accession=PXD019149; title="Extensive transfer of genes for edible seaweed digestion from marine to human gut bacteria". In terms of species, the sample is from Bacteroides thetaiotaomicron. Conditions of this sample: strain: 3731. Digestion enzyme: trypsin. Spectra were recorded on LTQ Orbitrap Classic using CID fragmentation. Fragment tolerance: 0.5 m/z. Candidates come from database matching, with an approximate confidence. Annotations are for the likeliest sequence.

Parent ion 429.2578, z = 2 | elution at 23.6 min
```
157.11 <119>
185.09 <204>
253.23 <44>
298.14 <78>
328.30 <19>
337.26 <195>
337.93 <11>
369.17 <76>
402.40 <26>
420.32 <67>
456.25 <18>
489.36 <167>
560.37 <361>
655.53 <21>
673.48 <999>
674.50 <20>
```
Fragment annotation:
402.40  y4
489.36  y5 +S
560.37  y6 +A
673.48  y7 +I
337.26  y7^2
185.09  b2 +AI
298.14  b3 +I
369.17  b4 +A
456.25  b5 +S
655.53  y7-H2O
157.11  a2
420.32  parent-H2O^2
674.50  y7 isotope
Top hit: AIIASPSAK
Assignment confidence: very high, 99%
Next best: none close
Modified residues: none | Chemical formula: C38H68N10O12 | Theoretical neutral mass: 856.5018 Da | Cleavages seen: 4 of 8 | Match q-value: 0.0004 | Species: Bacteroides thetaiotaomicron | Measured neutral mass: 856.501 Da | Order not fixed by the main ion series: A1-I2, P6-K9